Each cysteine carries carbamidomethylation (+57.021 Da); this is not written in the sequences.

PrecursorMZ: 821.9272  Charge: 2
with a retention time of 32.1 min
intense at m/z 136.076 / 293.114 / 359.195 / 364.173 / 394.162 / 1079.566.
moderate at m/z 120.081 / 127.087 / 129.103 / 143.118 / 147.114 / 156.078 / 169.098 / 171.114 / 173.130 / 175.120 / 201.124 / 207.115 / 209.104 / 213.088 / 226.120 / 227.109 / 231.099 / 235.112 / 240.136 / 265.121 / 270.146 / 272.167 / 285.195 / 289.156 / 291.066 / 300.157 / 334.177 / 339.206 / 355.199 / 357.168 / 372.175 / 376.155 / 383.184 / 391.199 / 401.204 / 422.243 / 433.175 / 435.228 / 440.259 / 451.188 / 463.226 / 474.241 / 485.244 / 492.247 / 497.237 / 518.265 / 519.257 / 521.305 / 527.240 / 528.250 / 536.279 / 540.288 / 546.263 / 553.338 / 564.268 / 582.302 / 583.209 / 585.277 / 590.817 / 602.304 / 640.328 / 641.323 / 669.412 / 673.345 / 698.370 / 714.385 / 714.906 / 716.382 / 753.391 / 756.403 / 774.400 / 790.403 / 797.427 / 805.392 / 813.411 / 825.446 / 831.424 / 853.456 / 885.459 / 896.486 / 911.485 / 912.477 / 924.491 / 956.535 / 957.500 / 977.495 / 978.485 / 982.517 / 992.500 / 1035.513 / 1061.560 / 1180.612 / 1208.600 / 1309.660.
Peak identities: 156.08 [y1]; 364.17 [y3]; 527.24 [y4]; 640.33 [y5]; 911.49 [y8]; 982.52 [y9]; 1079.57 [y10]; 540.29 [y10++]; 1180.61 [y11]; 590.82 [y11++]; 1309.66 [y12]; 171.11 [b2]; 334.18 [b3]; 463.23 [b4]; 564.27 [b5]; 209.10 [y2-H2O]; 1061.56 [y10-H2O]; 546.26 [b5-H2O]; 143.12 [a2]; 435.23 [a4]; 536.28 [a5]; 813.41 [p-NH3++]; 226.12 [PAG internal]; 270.15 [TPA internal]; 376.16 [YET-H2O internal]; 394.16 [YET internal]; 553.34 [PAGTIL internal]; 136.08 [imm(Y)]
Candidate peptides:
* GIYETPAGTILYHAH (prob. 90%)
Modified residues: none; Elemental formula: C76H111N19O22; Explained intensity: 43%; Cleavages seen: 10 of 14; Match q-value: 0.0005; From protein: Argininosuccinate synthase (ASS1, P00966); Location: 280-294; Observed mass: 1641.840 Da

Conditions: organism=Homo sapiens. Enzyme used for proteolysis: trypsin. Run on Q Exactive HF, fragmented with HCD.